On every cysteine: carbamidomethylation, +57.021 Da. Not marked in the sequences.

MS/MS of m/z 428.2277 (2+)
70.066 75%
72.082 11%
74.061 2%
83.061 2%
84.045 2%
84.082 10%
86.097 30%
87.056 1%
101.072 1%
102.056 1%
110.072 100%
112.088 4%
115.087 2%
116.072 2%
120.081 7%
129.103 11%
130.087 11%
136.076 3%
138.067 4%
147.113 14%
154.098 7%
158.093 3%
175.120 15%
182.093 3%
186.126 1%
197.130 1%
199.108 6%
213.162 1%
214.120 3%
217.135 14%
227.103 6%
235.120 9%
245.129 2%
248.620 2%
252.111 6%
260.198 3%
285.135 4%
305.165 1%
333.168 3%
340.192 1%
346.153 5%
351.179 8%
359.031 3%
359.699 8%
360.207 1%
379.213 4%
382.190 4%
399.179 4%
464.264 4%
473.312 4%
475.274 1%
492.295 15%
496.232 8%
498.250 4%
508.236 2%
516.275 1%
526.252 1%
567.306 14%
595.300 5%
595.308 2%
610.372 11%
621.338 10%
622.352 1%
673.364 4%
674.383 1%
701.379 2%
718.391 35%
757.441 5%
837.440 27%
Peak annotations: P immonium = 70.07, E-H2O immonium = 84.05, L/I immonium = 86.10, E immonium = 102.06, H immonium = 110.07, R-NH3 immonium = 112.09, F immonium = 120.08, y1-NH3 = 158.09, y1 = 175.12, internal PE-CO = 199.11, internal PE = 227.10, b2 = 235.12, y2-NH3 = 305.17, b3-H2O = 346.15, y6++ = 359.70, y3 = 379.21, y4 = 492.30, y5 = 621.34, y6 = 718.39
Match: HPELGFR
Posterior probability: 95%
Modifications: none; Formula: C39H58N12O10; Theoretical neutral mass: 854.4399 Da; Mass error: +1.1 ppm; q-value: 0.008; From protein: Hydrolase YxeP (yxeP3, A0ABY3Z4G2); Protein's organism: Streptomyces rimosus; Order not fixed by the main ion series: G5-F6

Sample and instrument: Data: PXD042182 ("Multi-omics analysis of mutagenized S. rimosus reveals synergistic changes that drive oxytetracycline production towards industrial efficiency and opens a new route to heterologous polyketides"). Organism of origin: Streptomyces rimosus subsp. rimosus. Protease: trypsin. Instrument for these spectra: Q Exactive HF. Multiply charged fragments may be listed at their singly charged m/z, since the data were charge-deconvoluted.